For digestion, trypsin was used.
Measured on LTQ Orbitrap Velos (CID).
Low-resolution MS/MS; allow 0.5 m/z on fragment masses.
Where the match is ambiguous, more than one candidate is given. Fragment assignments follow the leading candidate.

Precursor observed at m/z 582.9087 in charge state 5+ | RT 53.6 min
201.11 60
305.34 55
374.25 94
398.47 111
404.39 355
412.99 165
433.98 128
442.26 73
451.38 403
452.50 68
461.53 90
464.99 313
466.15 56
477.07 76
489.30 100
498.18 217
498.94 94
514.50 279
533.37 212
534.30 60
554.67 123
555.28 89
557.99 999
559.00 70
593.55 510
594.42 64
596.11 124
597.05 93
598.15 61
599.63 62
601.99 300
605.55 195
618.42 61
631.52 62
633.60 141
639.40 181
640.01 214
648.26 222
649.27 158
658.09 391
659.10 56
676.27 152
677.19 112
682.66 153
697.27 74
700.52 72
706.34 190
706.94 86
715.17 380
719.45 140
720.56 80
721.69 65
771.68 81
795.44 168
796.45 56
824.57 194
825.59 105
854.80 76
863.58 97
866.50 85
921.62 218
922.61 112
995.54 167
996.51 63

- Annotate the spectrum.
  * 451.38 = y1+
* 464.99 = y5++
* 514.50 = y6++
* 557.99 = y7++
* 593.55 = y8++
* 658.09 = y9++
* 715.17 = y10++
* 771.68 = y11++
* 601.99 = y13+++
* 682.66 = y15+++
* 404.39 = b1+
* 533.37 = b2+
* 648.26 = b3+
* 795.44 = b4+
* 866.50 = b5+
* 995.54 = b6+
* 863.58 = b12++
* 452.50 = y1+ 13C
* 534.30 = b2+ 13C
* 796.45 = b4+ 13C
* 996.51 = b6+ 13C

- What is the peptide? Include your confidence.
  [iTRAQ8plex]-VEDM[Oxidation]AELTC[Carbamidomethyl]LNEASVLHNLK[iTRAQ8plex]
How sure: 99%

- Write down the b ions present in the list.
  b1, b2, b3, b4, b5, b6 and b12.

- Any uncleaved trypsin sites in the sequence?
  Missed sites: 0.

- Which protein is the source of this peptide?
  Myosin-10 (Myh10, Q9JLT0, Rattus norvegicus), residues 87 to 106; number of other genes with the same peptide: 1.